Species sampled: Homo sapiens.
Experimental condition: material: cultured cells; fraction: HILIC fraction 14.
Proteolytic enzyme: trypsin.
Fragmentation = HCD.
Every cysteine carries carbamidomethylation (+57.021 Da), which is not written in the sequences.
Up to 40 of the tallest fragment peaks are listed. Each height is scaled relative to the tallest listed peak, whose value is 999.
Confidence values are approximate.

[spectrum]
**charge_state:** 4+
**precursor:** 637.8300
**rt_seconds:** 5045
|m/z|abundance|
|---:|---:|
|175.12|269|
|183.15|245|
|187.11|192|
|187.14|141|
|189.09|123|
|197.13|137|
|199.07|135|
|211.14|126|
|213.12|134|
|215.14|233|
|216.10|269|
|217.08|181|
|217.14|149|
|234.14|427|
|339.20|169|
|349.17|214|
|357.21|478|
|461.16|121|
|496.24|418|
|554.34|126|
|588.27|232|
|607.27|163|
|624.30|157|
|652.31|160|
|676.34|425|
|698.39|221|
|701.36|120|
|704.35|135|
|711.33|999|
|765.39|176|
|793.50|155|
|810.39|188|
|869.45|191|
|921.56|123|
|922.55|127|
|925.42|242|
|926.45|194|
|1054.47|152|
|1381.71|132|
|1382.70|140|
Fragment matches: y2 (234.14); y3 (349.17); y4 (496.24); y5 (624.30); y6 (711.33); y7 (810.39); y8 (925.42); y9 (1054.47); b3 (357.21); b6 (698.39); b15^2 (869.45); y5-NH3 (607.27); b2-NH3 (211.14); b3-H2O (339.20); internal VS (187.11); internal SE-CO (189.09); internal SE-H2O (199.07); internal QS (216.10); internal SE (217.08)
Proposed sequence: KVEPPFKPLLQSEEDVSQFDSK isolated at M+1 (very likely)
Backbone bonds with an ion: 10 of 21; Precursor neutral mass: 2547.291 Da (M+1 peak)